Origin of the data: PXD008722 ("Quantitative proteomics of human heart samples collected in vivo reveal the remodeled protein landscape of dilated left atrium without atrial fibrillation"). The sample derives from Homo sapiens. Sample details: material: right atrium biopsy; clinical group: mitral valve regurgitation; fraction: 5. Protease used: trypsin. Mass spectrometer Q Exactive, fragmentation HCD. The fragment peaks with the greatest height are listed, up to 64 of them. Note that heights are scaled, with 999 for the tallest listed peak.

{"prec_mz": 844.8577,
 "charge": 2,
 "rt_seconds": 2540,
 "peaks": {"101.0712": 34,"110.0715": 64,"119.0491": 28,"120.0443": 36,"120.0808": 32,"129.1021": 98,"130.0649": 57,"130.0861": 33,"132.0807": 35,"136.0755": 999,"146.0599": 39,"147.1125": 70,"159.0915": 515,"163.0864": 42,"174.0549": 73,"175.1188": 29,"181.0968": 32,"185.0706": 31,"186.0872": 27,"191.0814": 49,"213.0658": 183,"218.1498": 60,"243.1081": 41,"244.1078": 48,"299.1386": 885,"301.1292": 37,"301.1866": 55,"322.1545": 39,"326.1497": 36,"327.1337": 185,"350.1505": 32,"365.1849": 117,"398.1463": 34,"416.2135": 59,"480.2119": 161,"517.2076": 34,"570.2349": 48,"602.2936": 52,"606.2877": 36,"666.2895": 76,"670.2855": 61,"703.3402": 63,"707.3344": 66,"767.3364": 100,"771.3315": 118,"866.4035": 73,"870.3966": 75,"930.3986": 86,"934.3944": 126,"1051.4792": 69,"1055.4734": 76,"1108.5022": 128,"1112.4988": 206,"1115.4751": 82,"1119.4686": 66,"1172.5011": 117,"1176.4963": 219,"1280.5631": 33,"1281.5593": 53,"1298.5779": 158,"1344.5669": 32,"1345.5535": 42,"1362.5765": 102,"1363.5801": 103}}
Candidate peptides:
- YYWGGQYTW(kyn)DM(ox)AK, probability 0.75
- YYW(kyn)GGQYTWDM(ox)AK, probability 0.10
The site of the modification is ambiguous.
Protein match: Fibrinogen beta chain (FGB, P02675) | Residues: 446-458 | Organism: Homo sapiens | Measured neutral mass: 1687.701 Da
Assigned peaks (best match): 136.08: Imm-Y, 299.14: a2, 159.09: Imm-W, 1176.50: y10, 1112.50: y10-CH4SO, 327.13: b2, 480.21: y4, 1298.58: y11-CH4SO, 934.39: y7, 771.33: y6, 365.18: y3, 1363.58: y11 13C, 1362.58: y11, 129.10: y1-H2O, 1055.47: y9-CH4SO, 870.40: y7-CH4SO, 147.11: y1, 1119.47: y9, 707.33: y6-CH4SO, 670.29: y5, 218.15: y2, 416.21: y4-CH4SO, 301.19: y3-CH4SO, 244.11: int(WG), 570.23: b4, 1345.55: y11-NH3, 243.11: int(GGQ), 322.15: int(YW-CO), 301.13: int(WGG), 606.29: y5-CH4SO, 101.07: Imm-Q, 130.09: y1-NH3, 350.15: int(YW), 1344.57: y11-H2O, 186.09: int(GQ)